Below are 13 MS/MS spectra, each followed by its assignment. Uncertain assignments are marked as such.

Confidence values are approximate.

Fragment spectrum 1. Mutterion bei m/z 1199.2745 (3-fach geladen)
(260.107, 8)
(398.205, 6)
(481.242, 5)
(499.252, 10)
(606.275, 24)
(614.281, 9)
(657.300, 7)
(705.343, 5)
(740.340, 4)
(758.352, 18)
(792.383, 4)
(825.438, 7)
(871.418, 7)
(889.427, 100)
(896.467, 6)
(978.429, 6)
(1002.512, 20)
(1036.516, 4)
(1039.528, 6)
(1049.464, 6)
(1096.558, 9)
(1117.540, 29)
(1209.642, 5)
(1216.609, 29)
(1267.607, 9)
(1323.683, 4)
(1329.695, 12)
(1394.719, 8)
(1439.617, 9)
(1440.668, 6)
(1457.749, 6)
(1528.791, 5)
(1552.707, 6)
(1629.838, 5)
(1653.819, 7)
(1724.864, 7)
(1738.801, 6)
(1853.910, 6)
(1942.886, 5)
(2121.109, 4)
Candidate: MQPATQTPALDLSLDAAELTAQLVDIPSVSQDEK
Assignment confidence: very high
Peak labels:
(260.107, 8) (b2)
(398.205, 6) (int(QPAT))
(481.242, 5) (unassigned)
(499.252, 10) (int(PATQT))
(606.275, 24) (y5)
(614.281, 9) (int(PSVSQD))
(657.300, 7) (b6)
(705.343, 5) (y6)
(740.340, 4) (b7-H2O)
(758.352, 18) (b7)
(792.383, 4) (y7)
(825.438, 7) (unassigned)
(871.418, 7) (y8-H2O)
(889.427, 100) (y8)
(896.467, 6) (unassigned)
(978.429, 6) (unassigned)
(1002.512, 20) (y9)
(1036.516, 4) (unassigned)
(1039.528, 6) (b10)
(1049.464, 6) (unassigned)
(1096.558, 9) (unassigned)
(1117.540, 29) (y10)
(1209.642, 5) (unassigned)
(1216.609, 29) (y11)
(1267.607, 9) (unassigned)
(1323.683, 4) (unassigned)
(1329.695, 12) (y12)
(1394.719, 8) (unassigned)
(1439.617, 9) (unassigned)
(1440.668, 6) (unassigned)
(1457.749, 6) (y13)
(1528.791, 5) (y14)
(1552.707, 6) (unassigned)
(1629.838, 5) (y15)
(1653.819, 7) (b16)
(1724.864, 7) (b17)
(1738.801, 6) (unassigned)
(1853.910, 6) (b18)
(1942.886, 5) (unassigned)
(2121.109, 4) (unassigned)

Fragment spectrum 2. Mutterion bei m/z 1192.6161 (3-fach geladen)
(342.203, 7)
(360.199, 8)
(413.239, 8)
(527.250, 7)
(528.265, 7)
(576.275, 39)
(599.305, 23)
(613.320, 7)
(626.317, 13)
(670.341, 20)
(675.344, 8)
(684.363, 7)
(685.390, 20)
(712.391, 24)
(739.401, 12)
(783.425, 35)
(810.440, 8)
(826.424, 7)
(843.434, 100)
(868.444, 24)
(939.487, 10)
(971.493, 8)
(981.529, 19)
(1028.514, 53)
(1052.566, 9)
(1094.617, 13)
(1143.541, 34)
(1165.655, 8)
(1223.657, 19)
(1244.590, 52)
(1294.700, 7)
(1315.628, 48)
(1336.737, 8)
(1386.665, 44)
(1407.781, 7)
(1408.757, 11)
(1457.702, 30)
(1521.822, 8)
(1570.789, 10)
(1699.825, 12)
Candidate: IEVADALAPDTAAAVLELIELAAATDGQPAVSEQGR
Assignment confidence: very high
Peak labels:
(342.203, 7) (b3)
(360.199, 8) (y3)
(413.239, 8) (b4)
(527.250, 7) (int(PDTAAA))
(528.265, 7) (b5)
(576.275, 39) (y5)
(599.305, 23) (b6)
(613.320, 7) (unassigned)
(626.317, 13) (unassigned)
(670.341, 20) (unassigned)
(675.344, 8) (y6)
(684.363, 7) (unassigned)
(685.390, 20) (unassigned)
(712.391, 24) (b7)
(739.401, 12) (unassigned)
(783.425, 35) (b8)
(810.440, 8) (unassigned)
(826.424, 7) (unassigned)
(843.434, 100) (y8)
(868.444, 24) (unassigned)
(939.487, 10) (unassigned)
(971.493, 8) (y9)
(981.529, 19) (unassigned)
(1028.514, 53) (y10)
(1052.566, 9) (unassigned)
(1094.617, 13) (unassigned)
(1143.541, 34) (y11)
(1165.655, 8) (unassigned)
(1223.657, 19) (unassigned)
(1244.590, 52) (y12)
(1294.700, 7) (unassigned)
(1315.628, 48) (y13)
(1336.737, 8) (unassigned)
(1386.665, 44) (y14)
(1407.781, 7) (unassigned)
(1408.757, 11) (unassigned)
(1457.702, 30) (y15)
(1521.822, 8) (b16)
(1570.789, 10) (y16)
(1699.825, 12) (y17)

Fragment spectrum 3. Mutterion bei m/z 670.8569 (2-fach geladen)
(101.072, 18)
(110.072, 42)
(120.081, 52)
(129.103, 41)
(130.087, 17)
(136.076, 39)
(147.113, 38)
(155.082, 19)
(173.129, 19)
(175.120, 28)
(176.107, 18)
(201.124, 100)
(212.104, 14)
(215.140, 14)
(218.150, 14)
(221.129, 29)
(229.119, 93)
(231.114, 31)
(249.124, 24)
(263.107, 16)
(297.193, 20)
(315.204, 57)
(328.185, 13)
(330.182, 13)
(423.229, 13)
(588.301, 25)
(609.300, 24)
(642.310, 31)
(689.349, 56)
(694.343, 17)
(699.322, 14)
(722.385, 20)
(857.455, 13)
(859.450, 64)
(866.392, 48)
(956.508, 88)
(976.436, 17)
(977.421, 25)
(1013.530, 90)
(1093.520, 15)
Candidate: DLVGPGLTGTDPAK
Assignment confidence: very high
Peak labels:
(101.072, 18) (unassigned)
(110.072, 42) (unassigned)
(120.081, 52) (unassigned)
(129.103, 41) (y1-H2O)
(130.087, 17) (y1-NH3)
(136.076, 39) (unassigned)
(147.113, 38) (y1)
(155.082, 19) (int(GP))
(173.129, 19) (unassigned)
(175.120, 28) (unassigned)
(176.107, 18) (unassigned)
(201.124, 100) (a2)
(212.104, 14) (int(GPG))
(215.140, 14) (int(LT))
(218.150, 14) (y2)
(221.129, 29) (unassigned)
(229.119, 93) (b2)
(231.114, 31) (unassigned)
(249.124, 24) (unassigned)
(263.107, 16) (unassigned)
(297.193, 20) (y3-H2O)
(315.204, 57) (y3)
(328.185, 13) (b3)
(330.182, 13) (unassigned)
(423.229, 13) (unassigned)
(588.301, 25) (y6)
(609.300, 24) (unassigned)
(642.310, 31) (unassigned)
(689.349, 56) (y7)
(694.343, 17) (unassigned)
(699.322, 14) (unassigned)
(722.385, 20) (unassigned)
(857.455, 13) (unassigned)
(859.450, 64) (y9)
(866.392, 48) (unassigned)
(956.508, 88) (y10)
(976.436, 17) (unassigned)
(977.421, 25) (unassigned)
(1013.530, 90) (y11)
(1093.520, 15) (unassigned)

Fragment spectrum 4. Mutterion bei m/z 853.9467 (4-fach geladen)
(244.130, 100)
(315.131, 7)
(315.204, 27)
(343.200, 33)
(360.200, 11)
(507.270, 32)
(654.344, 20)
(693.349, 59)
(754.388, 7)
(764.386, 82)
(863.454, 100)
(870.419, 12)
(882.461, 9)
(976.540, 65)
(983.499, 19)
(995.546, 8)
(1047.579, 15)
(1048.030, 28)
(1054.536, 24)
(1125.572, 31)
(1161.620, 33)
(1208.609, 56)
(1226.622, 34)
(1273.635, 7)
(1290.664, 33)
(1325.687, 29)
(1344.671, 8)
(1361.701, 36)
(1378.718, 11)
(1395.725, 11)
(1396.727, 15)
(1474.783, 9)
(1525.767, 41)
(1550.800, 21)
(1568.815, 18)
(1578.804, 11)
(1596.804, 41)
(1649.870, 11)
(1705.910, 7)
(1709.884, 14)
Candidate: TAAVPFERPQDIAATVAEALAENAIVAWFQGR
Assignment confidence: very high
Peak labels:
(244.130, 100) (b3)
(315.131, 7) (int(AEN))
(315.204, 27) (a4)
(343.200, 33) (b4)
(360.200, 11) (y3)
(507.270, 32) (y4)
(654.344, 20) (b12-H2O^2)
(693.349, 59) (y5)
(754.388, 7) (unassigned)
(764.386, 82) (y6)
(863.454, 100) (y7)
(870.419, 12) (unassigned)
(882.461, 9) (unassigned)
(976.540, 65) (y8)
(983.499, 19) (unassigned)
(995.546, 8) (unassigned)
(1047.579, 15) (y9)
(1048.030, 28) (unassigned)
(1054.536, 24) (unassigned)
(1125.572, 31) (unassigned)
(1161.620, 33) (y10)
(1208.609, 56) (unassigned)
(1226.622, 34) (unassigned)
(1273.635, 7) (y11-NH3)
(1290.664, 33) (y11)
(1325.687, 29) (b12)
(1344.671, 8) (y12-NH3)
(1361.701, 36) (y12)
(1378.718, 11) (b13-H2O)
(1395.725, 11) (unassigned)
(1396.727, 15) (b13)
(1474.783, 9) (y13)
(1525.767, 41) (unassigned)
(1550.800, 21) (b15-H2O)
(1568.815, 18) (b15)
(1578.804, 11) (unassigned)
(1596.804, 41) (unassigned)
(1649.870, 11) (b16-H2O)
(1705.910, 7) (unassigned)
(1709.884, 14) (unassigned)

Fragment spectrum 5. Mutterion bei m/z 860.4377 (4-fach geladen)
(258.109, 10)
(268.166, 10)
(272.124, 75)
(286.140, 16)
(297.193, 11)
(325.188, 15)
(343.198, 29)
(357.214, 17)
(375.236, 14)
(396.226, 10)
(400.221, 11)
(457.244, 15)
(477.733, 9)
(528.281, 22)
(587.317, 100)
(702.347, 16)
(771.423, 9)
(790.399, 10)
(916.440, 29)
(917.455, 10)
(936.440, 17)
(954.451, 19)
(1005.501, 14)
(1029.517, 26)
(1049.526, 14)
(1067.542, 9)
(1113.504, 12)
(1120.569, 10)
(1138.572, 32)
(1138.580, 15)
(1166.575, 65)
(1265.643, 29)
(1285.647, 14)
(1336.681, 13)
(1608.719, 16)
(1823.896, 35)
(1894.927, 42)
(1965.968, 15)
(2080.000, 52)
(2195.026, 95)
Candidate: VGTPDDIANAIAFFTGEAAGFVSGQVLYVAGGPLN
Assignment confidence: high
Peak labels:
(258.109, 10) (int(GEA))
(268.166, 10) (int(GPL))
(272.124, 75) (int(EAA))
(286.140, 16) (unassigned)
(297.193, 11) (unassigned)
(325.188, 15) (y3-H2O)
(343.198, 29) (y3)
(357.214, 17) (unassigned)
(375.236, 14) (unassigned)
(396.226, 10) (unassigned)
(400.221, 11) (y4)
(457.244, 15) (y5)
(477.733, 9) (unassigned)
(528.281, 22) (y6)
(587.317, 100) (unassigned)
(702.347, 16) (unassigned)
(771.423, 9) (unassigned)
(790.399, 10) (y8)
(916.440, 29) (unassigned)
(917.455, 10) (unassigned)
(936.440, 17) (b10-H2O)
(954.451, 19) (b10)
(1005.501, 14) (unassigned)
(1029.517, 26) (unassigned)
(1049.526, 14) (b11-H2O)
(1067.542, 9) (b11)
(1113.504, 12) (unassigned)
(1120.569, 10) (b12-H2O)
(1138.572, 32) (b12)
(1138.580, 15) (unassigned)
(1166.575, 65) (unassigned)
(1265.643, 29) (unassigned)
(1285.647, 14) (b13)
(1336.681, 13) (unassigned)
(1608.719, 16) (unassigned)
(1823.896, 35) (unassigned)
(1894.927, 42) (unassigned)
(1965.968, 15) (unassigned)
(2080.000, 52) (unassigned)
(2195.026, 95) (unassigned)

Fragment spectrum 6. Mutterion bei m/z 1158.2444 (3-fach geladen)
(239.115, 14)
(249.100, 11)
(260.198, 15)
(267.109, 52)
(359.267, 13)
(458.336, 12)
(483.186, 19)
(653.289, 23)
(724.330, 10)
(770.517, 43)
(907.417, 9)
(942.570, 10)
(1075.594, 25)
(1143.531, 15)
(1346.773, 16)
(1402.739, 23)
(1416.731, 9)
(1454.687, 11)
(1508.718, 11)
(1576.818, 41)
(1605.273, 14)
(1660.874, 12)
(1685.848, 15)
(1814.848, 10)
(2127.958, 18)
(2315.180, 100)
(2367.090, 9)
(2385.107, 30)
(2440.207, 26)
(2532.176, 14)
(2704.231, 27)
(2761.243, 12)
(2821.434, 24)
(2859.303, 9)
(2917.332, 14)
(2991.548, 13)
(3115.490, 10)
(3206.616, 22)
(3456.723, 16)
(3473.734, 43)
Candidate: HETDGIASETGTVRPFDAGADGTVFGNGVGVVVLK
Assignment confidence: high
Peak labels:
(239.115, 14) (a2)
(249.100, 11) (b2-H2O)
(260.198, 15) (y2)
(267.109, 52) (b2)
(359.267, 13) (y3)
(458.336, 12) (y4)
(483.186, 19) (b4)
(653.289, 23) (b6)
(724.330, 10) (b7)
(770.517, 43) (y8)
(907.417, 9) (b17^2)
(942.570, 10) (unassigned)
(1075.594, 25) (unassigned)
(1143.531, 15) (b23^2)
(1346.773, 16) (unassigned)
(1402.739, 23) (unassigned)
(1416.731, 9) (unassigned)
(1454.687, 11) (b14)
(1508.718, 11) (unassigned)
(1576.818, 41) (unassigned)
(1605.273, 14) (unassigned)
(1660.874, 12) (unassigned)
(1685.848, 15) (unassigned)
(1814.848, 10) (unassigned)
(2127.958, 18) (b21)
(2315.180, 100) (unassigned)
(2367.090, 9) (b24-H2O)
(2385.107, 30) (b24)
(2440.207, 26) (unassigned)
(2532.176, 14) (b25)
(2704.231, 27) (unassigned)
(2761.243, 12) (unassigned)
(2821.434, 24) (unassigned)
(2859.303, 9) (b29)
(2917.332, 14) (unassigned)
(2991.548, 13) (unassigned)
(3115.490, 10) (unassigned)
(3206.616, 22) (y33)
(3456.723, 16) (unassigned)
(3473.734, 43) (unassigned)

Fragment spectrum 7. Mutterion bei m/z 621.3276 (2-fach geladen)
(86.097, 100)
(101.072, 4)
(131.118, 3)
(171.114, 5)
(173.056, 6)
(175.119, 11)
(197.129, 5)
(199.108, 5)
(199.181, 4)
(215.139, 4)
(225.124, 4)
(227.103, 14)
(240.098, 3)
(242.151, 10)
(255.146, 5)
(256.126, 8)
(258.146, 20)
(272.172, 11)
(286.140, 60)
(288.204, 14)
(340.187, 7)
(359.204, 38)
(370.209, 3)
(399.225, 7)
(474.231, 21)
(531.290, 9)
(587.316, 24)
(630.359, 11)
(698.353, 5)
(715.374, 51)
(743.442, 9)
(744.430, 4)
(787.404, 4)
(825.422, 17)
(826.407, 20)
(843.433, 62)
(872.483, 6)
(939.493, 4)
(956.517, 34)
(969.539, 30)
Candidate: DGLLQQIDSPR
Assignment confidence: very high
Peak labels:
(86.097, 100) (imm L/I)
(101.072, 4) (imm Q)
(131.118, 3) (unassigned)
(171.114, 5) (int(GL))
(173.056, 6) (b2)
(175.119, 11) (y1)
(197.129, 5) (unassigned)
(199.108, 5) (unassigned)
(199.181, 4) (unassigned)
(215.139, 4) (unassigned)
(225.124, 4) (unassigned)
(227.103, 14) (unassigned)
(240.098, 3) (unassigned)
(242.151, 10) (int(LQ))
(255.146, 5) (y2-NH3)
(256.126, 8) (unassigned)
(258.146, 20) (a3)
(272.172, 11) (y2)
(286.140, 60) (b3)
(288.204, 14) (unassigned)
(340.187, 7) (unassigned)
(359.204, 38) (y3)
(370.209, 3) (int(LQQ))
(399.225, 7) (b4)
(474.231, 21) (y4)
(531.290, 9) (unassigned)
(587.316, 24) (y5)
(630.359, 11) (unassigned)
(698.353, 5) (y6-NH3)
(715.374, 51) (y6)
(743.442, 9) (unassigned)
(744.430, 4) (unassigned)
(787.404, 4) (unassigned)
(825.422, 17) (y7-H2O)
(826.407, 20) (y7-NH3)
(843.433, 62) (y7)
(872.483, 6) (unassigned)
(939.493, 4) (y8-NH3)
(956.517, 34) (y8)
(969.539, 30) (unassigned)

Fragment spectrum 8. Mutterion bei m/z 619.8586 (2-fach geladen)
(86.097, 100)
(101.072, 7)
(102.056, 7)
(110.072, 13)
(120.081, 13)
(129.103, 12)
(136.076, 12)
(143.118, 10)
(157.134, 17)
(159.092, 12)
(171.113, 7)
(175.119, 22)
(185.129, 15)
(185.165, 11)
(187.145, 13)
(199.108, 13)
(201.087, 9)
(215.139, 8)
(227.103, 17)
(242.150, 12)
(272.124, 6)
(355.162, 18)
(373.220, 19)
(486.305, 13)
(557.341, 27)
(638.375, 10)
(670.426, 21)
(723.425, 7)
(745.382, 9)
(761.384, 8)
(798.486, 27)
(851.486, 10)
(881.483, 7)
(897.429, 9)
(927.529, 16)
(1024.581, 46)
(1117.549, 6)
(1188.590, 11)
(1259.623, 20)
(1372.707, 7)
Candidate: LTPEQLALPTR
Assignment confidence: very high
Peak labels:
(86.097, 100) (imm L/I)
(101.072, 7) (imm Q)
(102.056, 7) (imm E)
(110.072, 13) (unassigned)
(120.081, 13) (unassigned)
(129.103, 12) (unassigned)
(136.076, 12) (unassigned)
(143.118, 10) (unassigned)
(157.134, 17) (int(LA-CO))
(159.092, 12) (unassigned)
(171.113, 7) (int(TP-CO))
(175.119, 22) (y1)
(185.129, 15) (int(LA))
(185.165, 11) (unassigned)
(187.145, 13) (a2)
(199.108, 13) (int(TP))
(201.087, 9) (unassigned)
(215.139, 8) (b2)
(227.103, 17) (int(PE))
(242.150, 12) (int(QL))
(272.124, 6) (unassigned)
(355.162, 18) (int(PEQ))
(373.220, 19) (y3)
(486.305, 13) (y4)
(557.341, 27) (y5)
(638.375, 10) (unassigned)
(670.426, 21) (y6)
(723.425, 7) (unassigned)
(745.382, 9) (unassigned)
(761.384, 8) (unassigned)
(798.486, 27) (y7)
(851.486, 10) (unassigned)
(881.483, 7) (unassigned)
(897.429, 9) (unassigned)
(927.529, 16) (y8)
(1024.581, 46) (y9)
(1117.549, 6) (unassigned)
(1188.590, 11) (unassigned)
(1259.623, 20) (unassigned)
(1372.707, 7) (unassigned)

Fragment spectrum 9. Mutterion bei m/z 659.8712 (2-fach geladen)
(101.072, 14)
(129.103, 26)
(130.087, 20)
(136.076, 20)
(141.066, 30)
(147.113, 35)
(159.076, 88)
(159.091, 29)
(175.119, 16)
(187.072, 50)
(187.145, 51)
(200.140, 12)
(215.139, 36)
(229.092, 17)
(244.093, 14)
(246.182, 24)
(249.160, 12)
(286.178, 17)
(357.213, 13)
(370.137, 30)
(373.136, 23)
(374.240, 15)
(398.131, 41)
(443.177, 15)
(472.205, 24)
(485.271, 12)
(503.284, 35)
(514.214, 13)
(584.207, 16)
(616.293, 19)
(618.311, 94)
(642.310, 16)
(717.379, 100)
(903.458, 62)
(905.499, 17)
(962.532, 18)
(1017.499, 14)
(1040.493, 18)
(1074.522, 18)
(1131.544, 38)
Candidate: TLAAGPTAAYAAIK
Assignment confidence: high
Peak labels:
(101.072, 14) (unassigned)
(129.103, 26) (y1-H2O)
(130.087, 20) (y1-NH3)
(136.076, 20) (imm Y)
(141.066, 30) (unassigned)
(147.113, 35) (y1)
(159.076, 88) (unassigned)
(159.091, 29) (unassigned)
(175.119, 16) (unassigned)
(187.072, 50) (unassigned)
(187.145, 51) (a2)
(200.140, 12) (unassigned)
(215.139, 36) (b2)
(229.092, 17) (unassigned)
(244.093, 14) (unassigned)
(246.182, 24) (unassigned)
(249.160, 12) (unassigned)
(286.178, 17) (b3)
(357.213, 13) (b4)
(370.137, 30) (unassigned)
(373.136, 23) (unassigned)
(374.240, 15) (unassigned)
(398.131, 41) (unassigned)
(443.177, 15) (unassigned)
(472.205, 24) (unassigned)
(485.271, 12) (unassigned)
(503.284, 35) (unassigned)
(514.214, 13) (unassigned)
(584.207, 16) (unassigned)
(616.293, 19) (unassigned)
(618.311, 94) (unassigned)
(642.310, 16) (unassigned)
(717.379, 100) (unassigned)
(903.458, 62) (unassigned)
(905.499, 17) (y9)
(962.532, 18) (y10)
(1017.499, 14) (unassigned)
(1040.493, 18) (unassigned)
(1074.522, 18) (unassigned)
(1131.544, 38) (unassigned)

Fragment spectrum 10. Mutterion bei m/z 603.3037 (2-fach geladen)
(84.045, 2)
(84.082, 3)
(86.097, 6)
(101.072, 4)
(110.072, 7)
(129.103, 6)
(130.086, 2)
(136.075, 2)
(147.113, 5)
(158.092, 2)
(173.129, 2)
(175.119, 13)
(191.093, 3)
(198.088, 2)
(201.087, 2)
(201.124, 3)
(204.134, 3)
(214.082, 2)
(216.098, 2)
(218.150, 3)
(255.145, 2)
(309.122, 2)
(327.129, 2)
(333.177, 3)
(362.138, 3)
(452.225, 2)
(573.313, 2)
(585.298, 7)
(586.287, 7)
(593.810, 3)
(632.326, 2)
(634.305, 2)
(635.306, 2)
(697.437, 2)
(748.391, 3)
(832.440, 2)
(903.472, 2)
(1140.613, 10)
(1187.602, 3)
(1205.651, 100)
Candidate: GSSAATVAEVEGK
Assignment confidence: high
Peak labels:
(84.045, 2) (imm E-H2O)
(84.082, 3) (imm K-NH3)
(86.097, 6) (unassigned)
(101.072, 4) (unassigned)
(110.072, 7) (unassigned)
(129.103, 6) (y1-H2O)
(130.086, 2) (y1-NH3)
(136.075, 2) (unassigned)
(147.113, 5) (y1)
(158.092, 2) (unassigned)
(173.129, 2) (unassigned)
(175.119, 13) (unassigned)
(191.093, 3) (unassigned)
(198.088, 2) (unassigned)
(201.087, 2) (unassigned)
(201.124, 3) (unassigned)
(204.134, 3) (y2)
(214.082, 2) (b3-H2O)
(216.098, 2) (unassigned)
(218.150, 3) (unassigned)
(255.145, 2) (unassigned)
(309.122, 2) (unassigned)
(327.129, 2) (unassigned)
(333.177, 3) (y3)
(362.138, 3) (unassigned)
(452.225, 2) (unassigned)
(573.313, 2) (unassigned)
(585.298, 7) (unassigned)
(586.287, 7) (unassigned)
(593.810, 3) (unassigned)
(632.326, 2) (y6)
(634.305, 2) (unassigned)
(635.306, 2) (unassigned)
(697.437, 2) (unassigned)
(748.391, 3) (unassigned)
(832.440, 2) (y8)
(903.472, 2) (y9)
(1140.613, 10) (unassigned)
(1187.602, 3) (unassigned)
(1205.651, 100) (unassigned)

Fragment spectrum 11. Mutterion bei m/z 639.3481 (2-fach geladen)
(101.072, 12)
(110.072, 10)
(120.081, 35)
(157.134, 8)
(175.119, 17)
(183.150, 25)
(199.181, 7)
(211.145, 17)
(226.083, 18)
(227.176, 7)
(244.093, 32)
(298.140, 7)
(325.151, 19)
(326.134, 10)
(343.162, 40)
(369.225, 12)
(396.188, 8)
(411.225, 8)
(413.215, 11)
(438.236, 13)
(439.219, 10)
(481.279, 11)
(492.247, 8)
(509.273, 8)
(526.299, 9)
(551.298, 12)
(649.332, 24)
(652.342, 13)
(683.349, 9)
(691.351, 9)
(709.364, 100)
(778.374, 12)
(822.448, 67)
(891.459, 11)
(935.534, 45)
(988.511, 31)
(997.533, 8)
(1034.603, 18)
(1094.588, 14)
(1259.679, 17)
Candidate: QDVLLGTFTAGR
Assignment confidence: very high
Peak labels:
(101.072, 12) (a1)
(110.072, 10) (unassigned)
(120.081, 35) (imm F)
(157.134, 8) (unassigned)
(175.119, 17) (y1)
(183.150, 25) (unassigned)
(199.181, 7) (int(LL-CO))
(211.145, 17) (unassigned)
(226.083, 18) (b2-H2O)
(227.176, 7) (int(LL))
(244.093, 32) (b2)
(298.140, 7) (unassigned)
(325.151, 19) (b3-H2O)
(326.134, 10) (b3-NH3)
(343.162, 40) (b3)
(369.225, 12) (unassigned)
(396.188, 8) (unassigned)
(411.225, 8) (unassigned)
(413.215, 11) (unassigned)
(438.236, 13) (b4-H2O)
(439.219, 10) (b4-NH3)
(481.279, 11) (unassigned)
(492.247, 8) (unassigned)
(509.273, 8) (unassigned)
(526.299, 9) (unassigned)
(551.298, 12) (y5)
(649.332, 24) (unassigned)
(652.342, 13) (y6)
(683.349, 9) (unassigned)
(691.351, 9) (y7-H2O)
(709.364, 100) (y7)
(778.374, 12) (unassigned)
(822.448, 67) (y8)
(891.459, 11) (unassigned)
(935.534, 45) (y9)
(988.511, 31) (unassigned)
(997.533, 8) (unassigned)
(1034.603, 18) (y10)
(1094.588, 14) (unassigned)
(1259.679, 17) (unassigned)

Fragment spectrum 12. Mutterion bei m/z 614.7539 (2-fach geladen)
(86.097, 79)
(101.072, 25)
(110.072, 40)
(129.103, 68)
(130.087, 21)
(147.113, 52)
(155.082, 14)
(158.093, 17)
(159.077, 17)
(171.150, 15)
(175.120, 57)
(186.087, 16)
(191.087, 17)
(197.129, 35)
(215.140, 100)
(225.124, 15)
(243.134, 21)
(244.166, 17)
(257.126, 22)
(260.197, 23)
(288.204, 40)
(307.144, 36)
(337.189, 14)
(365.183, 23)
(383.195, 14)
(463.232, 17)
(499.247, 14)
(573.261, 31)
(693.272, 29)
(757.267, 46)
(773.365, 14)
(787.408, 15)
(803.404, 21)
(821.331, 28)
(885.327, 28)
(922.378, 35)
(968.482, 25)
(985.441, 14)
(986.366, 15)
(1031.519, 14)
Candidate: ELTGAGMM(ox)DC(cam)K
Assignment confidence: low
Alternatives: ELTGAGM(ox)MDC(cam)K [low]
Too few site-determining ions to place the modification firmly.
Peak labels (first sequence):
(86.097, 79) (imm L/I)
(101.072, 25) (unassigned)
(110.072, 40) (unassigned)
(129.103, 68) (y1-H2O)
(130.087, 21) (y1-NH3)
(147.113, 52) (y1)
(155.082, 14) (unassigned)
(158.093, 17) (unassigned)
(159.077, 17) (int(TG))
(171.150, 15) (unassigned)
(175.120, 57) (unassigned)
(186.087, 16) (int(GAG))
(191.087, 17) (unassigned)
(197.129, 35) (unassigned)
(215.140, 100) (a2)
(225.124, 15) (b2-H2O)
(243.134, 21) (b2)
(244.166, 17) (unassigned)
(257.126, 22) (unassigned)
(260.197, 23) (unassigned)
(288.204, 40) (unassigned)
(307.144, 36) (y2)
(337.189, 14) (unassigned)
(365.183, 23) (unassigned)
(383.195, 14) (b4-H2O)
(463.232, 17) (unassigned)
(499.247, 14) (unassigned)
(573.261, 31) (unassigned)
(693.272, 29) (y6-CH4SO)
(757.267, 46) (y6)
(773.365, 14) (unassigned)
(787.408, 15) (unassigned)
(803.404, 21) (unassigned)
(821.331, 28) (y8-CH4SO)
(885.327, 28) (y8)
(922.378, 35) (y9-CH4SO)
(968.482, 25) (unassigned)
(985.441, 14) (unassigned)
(986.366, 15) (y9)
(1031.519, 14) (unassigned)

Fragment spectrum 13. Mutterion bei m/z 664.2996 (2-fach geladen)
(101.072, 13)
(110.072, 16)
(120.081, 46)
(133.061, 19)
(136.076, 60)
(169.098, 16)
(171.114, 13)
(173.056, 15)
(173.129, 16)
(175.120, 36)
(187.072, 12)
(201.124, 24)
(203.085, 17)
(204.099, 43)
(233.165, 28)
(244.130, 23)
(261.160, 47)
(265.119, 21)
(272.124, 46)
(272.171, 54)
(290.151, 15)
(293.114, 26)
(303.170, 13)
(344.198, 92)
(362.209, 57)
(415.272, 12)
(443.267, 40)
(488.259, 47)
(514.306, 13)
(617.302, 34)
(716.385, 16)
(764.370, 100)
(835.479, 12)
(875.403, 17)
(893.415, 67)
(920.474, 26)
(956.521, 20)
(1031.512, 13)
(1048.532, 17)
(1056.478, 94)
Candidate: DGVYEFEGQQR
Assignment confidence: very high
Peak labels:
(101.072, 13) (imm Q)
(110.072, 16) (unassigned)
(120.081, 46) (imm F)
(133.061, 19) (unassigned)
(136.076, 60) (imm Y)
(169.098, 16) (unassigned)
(171.114, 13) (unassigned)
(173.056, 15) (b2)
(173.129, 16) (unassigned)
(175.120, 36) (y1)
(187.072, 12) (int(EG))
(201.124, 24) (unassigned)
(203.085, 17) (unassigned)
(204.099, 43) (unassigned)
(233.165, 28) (unassigned)
(244.130, 23) (a3)
(261.160, 47) (unassigned)
(265.119, 21) (int(YE-CO))
(272.124, 46) (b3)
(272.171, 54) (unassigned)
(290.151, 15) (unassigned)
(293.114, 26) (int(YE))
(303.170, 13) (unassigned)
(344.198, 92) (unassigned)
(362.209, 57) (unassigned)
(415.272, 12) (unassigned)
(443.267, 40) (unassigned)
(488.259, 47) (y4)
(514.306, 13) (unassigned)
(617.302, 34) (y5)
(716.385, 16) (unassigned)
(764.370, 100) (y6)
(835.479, 12) (unassigned)
(875.403, 17) (y7-H2O)
(893.415, 67) (y7)
(920.474, 26) (unassigned)
(956.521, 20) (unassigned)
(1031.512, 13) (unassigned)
(1048.532, 17) (unassigned)
(1056.478, 94) (y8)

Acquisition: Sample: Streptomyces rimosus subsp. rimosus. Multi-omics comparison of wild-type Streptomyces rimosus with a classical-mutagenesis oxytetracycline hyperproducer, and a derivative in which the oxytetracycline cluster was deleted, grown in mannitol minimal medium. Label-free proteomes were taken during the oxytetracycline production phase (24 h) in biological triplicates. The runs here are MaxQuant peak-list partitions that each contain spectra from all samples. The protein sample was treated with trypsin for digestion. The spectra were recorded on Q Exactive HF. Charge deconvolution was applied to those fragments whose charge was readable.